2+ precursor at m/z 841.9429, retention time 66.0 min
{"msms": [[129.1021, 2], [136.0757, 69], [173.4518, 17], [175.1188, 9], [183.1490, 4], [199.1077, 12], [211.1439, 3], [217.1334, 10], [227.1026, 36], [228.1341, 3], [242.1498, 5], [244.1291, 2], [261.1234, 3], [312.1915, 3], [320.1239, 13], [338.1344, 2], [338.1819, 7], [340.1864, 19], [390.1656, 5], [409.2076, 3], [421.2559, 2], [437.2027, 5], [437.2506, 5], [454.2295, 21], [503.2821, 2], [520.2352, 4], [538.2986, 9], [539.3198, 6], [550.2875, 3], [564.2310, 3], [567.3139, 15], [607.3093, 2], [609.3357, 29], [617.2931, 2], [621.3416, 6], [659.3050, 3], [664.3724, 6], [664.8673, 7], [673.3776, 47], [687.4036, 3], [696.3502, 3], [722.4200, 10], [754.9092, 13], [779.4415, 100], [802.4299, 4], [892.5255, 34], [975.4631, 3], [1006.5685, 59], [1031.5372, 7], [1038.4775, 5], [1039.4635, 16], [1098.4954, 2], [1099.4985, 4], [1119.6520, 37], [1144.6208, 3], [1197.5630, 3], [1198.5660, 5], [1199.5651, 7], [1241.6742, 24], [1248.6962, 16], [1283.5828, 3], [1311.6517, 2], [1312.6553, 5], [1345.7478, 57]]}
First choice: SSYPELNIGIATVYR (0.99)
Mods: none; Chemical formula: C76H119N19O24; Protein: Ferric uptake regulation protein (fur, A0AA86AK60); Observed mass: 1681.871 Da; Stretches of unproven order: none
Peaks accounted for: 136.08 Imm-Y | 175.12 y1 | 199.11 int PE-28 | 227.10 int PE | 228.13 int LN | 242.15 int GIA | 261.12 int YP | 320.12 b3-18 | 338.13 b3 | 338.18 y2 | 340.19 int PEL | 390.17 int YPE | 437.25 y3 | 454.23 int PELN | 538.30 y4 | 564.23 b5 | 567.31 int PELNI | 609.34 y5 | 659.31 b6-18 | 664.37 y12-18^2 | 664.87 y12-17^2 | 673.38 y12^2 | 722.42 y6 | 754.91 y13^2 | 779.44 y7 | 892.53 y8 | 1006.57 y9 | 1119.65 y10 | 1248.70 y11 | 1345.75 y12

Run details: Organisms in this study: Sulfurospirillum multivorans and Sulfurospirillum cavolei NBRC 109482. Sample details: material: cells; extract: crude extract, short SDS gel cleanup. The protein sample was treated with trypsin for digestion. The fragmentation method was HCD, and the measurements were made on Orbitrap Fusion.